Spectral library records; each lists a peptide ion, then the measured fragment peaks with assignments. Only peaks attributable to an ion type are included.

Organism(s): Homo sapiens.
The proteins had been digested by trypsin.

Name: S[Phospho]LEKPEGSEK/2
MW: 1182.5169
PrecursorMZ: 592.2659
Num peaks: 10
227.101 22 internal PE
508.763 16 y(9)++
543.279 999 p-H3PO4++
583.259 25 p-H2O++
628.295 16 y(6)-H2O
646.302 164 y(6)
666.345 15 b(6)-H3PO4
774.394 50 y(7)
903.456 37 y(8)
939.439 28 b(9)-H3PO4
Confidence in the match: very strong

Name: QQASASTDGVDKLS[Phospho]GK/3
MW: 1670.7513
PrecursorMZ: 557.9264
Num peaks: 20
398.171 128 b(4)-NH3
468.225 180 b(5)-H2O
514.335 134 y(5)-H3PO4
544.782 442 y(11)-H3PO4++
555.249 268 b(6)-H2O
580.298 176 y(12)-H3PO4++
593.772 226 y(11)++
629.363 742 y(6)-H3PO4
656.304 103 b(7)-H2O
659.333 271 y(14)-H3PO4++
672.815 209 y(13)++
727.341 229 y(6)
785.456 536 y(8)-H3PO4
828.341 119 b(9)-H2O
829.330 94 b(9)-NH3
883.429 207 y(8)
900.476 300 y(9)-H3PO4
1001.524 183 y(10)-H3PO4
1246.626 999 y(13)-H3PO4
1257.579 329 y(12)
Confidence in the match: very strong